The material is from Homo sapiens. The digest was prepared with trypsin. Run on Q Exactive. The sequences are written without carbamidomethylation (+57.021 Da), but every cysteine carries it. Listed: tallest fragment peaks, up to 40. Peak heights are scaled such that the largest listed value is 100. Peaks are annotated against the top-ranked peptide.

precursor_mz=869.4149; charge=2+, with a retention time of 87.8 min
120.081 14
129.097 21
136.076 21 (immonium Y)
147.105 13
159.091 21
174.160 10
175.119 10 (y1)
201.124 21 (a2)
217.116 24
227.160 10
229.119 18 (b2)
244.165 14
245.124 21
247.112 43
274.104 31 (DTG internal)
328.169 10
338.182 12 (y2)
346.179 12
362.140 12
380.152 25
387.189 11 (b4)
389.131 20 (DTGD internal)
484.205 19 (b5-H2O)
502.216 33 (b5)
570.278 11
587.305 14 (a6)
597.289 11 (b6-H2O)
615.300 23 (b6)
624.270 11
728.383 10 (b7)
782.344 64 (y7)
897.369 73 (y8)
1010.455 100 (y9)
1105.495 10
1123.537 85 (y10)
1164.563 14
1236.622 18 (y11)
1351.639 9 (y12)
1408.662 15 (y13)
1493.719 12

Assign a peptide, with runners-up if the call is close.
LDTGDIIIDGGNSEYR, 99%

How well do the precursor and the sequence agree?
m/z (calc) = 869.4181; error = -3.7 ppm.

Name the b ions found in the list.
b2, b4, b5, b6 and b7.